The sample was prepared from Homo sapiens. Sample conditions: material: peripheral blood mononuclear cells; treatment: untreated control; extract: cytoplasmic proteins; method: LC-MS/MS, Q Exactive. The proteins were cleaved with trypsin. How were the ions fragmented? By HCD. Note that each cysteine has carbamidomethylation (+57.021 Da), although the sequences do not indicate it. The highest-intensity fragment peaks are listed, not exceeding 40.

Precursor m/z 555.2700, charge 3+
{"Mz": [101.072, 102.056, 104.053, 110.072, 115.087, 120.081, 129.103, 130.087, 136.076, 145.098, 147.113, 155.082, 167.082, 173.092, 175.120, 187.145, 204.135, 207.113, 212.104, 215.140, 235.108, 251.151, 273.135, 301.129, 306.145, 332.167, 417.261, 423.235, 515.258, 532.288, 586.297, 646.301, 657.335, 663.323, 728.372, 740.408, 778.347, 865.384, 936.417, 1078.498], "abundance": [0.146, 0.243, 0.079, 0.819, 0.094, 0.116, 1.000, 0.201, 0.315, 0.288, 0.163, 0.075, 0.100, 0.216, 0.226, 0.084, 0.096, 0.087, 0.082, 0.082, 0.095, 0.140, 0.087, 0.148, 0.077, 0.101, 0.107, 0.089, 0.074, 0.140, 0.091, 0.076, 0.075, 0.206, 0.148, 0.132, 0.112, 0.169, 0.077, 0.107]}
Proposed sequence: TALHYAAASDMDRNK - 90%
Modifications: none
Formula: C69H110N22O24S
Calculated monoisotopic mass: 1662.7784 Da
Intensity explained: 79%
Bond coverage: 11 of 14
From protein: Serine/threonine-protein phosphatase 6 regulatory ankyrin repeat subunit B (ANKRD44, Q8N8A2)
Position in protein: 473-487
Organism: Homo sapiens
Neutral mass: 1662.788 Da
Fragment ions: 104.053 (M immonium) | 110.072 (H immonium) | 129.103 (y1-H2O) | 130.087 (y1-NH3) | 136.076 (Y immonium) | 145.098 (a2) | 147.113 (y1) | 155.082 (b2-H2O) | 173.092 (b2) | 207.113 (int YA-CO) | 235.108 (int YA) | 251.151 (int LH) | 273.135 (int HY-CO) | 301.129 (int HY) | 306.145 (int YAA) | 332.167 (y5(2+)) | 417.261 (y3) | 423.235 (b4) | 515.258 (y4-NH3) | 532.288 (y4) | 586.297 (b5) | 646.301 (y5-NH3) | 657.335 (b6) | 663.323 (y5) | 728.372 (b7) | 778.347 (y6) | 865.384 (y7) | 936.417 (y8) | 1078.498 (y10)